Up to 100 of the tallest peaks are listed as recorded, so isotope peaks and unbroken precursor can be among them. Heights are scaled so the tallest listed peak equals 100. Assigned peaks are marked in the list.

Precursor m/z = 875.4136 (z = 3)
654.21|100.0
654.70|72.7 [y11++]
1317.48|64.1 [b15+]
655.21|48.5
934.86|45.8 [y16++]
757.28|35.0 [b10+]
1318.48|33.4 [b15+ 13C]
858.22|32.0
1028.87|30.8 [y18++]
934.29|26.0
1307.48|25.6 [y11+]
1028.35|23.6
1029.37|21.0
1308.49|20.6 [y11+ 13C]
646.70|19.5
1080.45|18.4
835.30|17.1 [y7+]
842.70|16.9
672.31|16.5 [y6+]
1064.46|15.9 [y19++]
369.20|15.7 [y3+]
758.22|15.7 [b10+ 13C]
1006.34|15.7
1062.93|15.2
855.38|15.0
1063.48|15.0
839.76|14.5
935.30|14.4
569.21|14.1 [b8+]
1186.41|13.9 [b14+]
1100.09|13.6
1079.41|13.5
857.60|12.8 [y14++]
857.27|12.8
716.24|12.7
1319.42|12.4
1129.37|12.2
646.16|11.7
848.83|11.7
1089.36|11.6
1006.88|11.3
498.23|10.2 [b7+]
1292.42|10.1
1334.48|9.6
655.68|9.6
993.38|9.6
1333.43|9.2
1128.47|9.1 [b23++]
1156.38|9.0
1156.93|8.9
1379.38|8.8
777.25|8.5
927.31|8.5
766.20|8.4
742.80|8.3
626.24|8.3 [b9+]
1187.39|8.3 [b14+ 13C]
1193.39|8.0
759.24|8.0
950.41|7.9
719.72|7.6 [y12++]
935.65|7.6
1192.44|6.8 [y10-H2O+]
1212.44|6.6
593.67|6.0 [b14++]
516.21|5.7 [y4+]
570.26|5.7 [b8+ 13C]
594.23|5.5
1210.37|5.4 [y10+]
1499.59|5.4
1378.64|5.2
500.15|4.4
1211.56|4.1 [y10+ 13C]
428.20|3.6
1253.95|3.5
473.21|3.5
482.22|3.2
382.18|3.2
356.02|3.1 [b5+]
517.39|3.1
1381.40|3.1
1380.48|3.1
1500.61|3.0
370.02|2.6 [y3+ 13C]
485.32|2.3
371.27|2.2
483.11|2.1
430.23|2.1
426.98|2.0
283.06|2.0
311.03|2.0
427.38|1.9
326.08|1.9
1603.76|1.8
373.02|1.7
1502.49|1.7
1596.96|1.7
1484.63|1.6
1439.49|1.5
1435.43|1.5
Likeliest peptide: AAAAAAAAGMPGQFMPPMFYGVM(ox)PPR
Confidence: 0.95
PTMs: oxidation on M23; Precursor error: -0.7 ppm; Protein match: Polyadenylate-binding protein, cytoplasmic and nuclear (PAB1, P04147); Protein's organism: Saccharomyces cerevisiae; Measured neutral mass: 2623.219 Da

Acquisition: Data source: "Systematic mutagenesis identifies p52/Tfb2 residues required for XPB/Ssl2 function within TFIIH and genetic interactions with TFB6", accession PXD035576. The material is from Saccharomyces cerevisiae. Conditions of this sample: material: Rad3-protein A immunoprecipitate (TFIIH) from whole-cell extract; medium: CSM minus leucine; extract: IgG pull-down, TEV elution, trypsin digest. Proteolysis: trypsin. The measurements were made on Orbitrap Eclipse. Expect fragment mass errors of up to 0.5 m/z.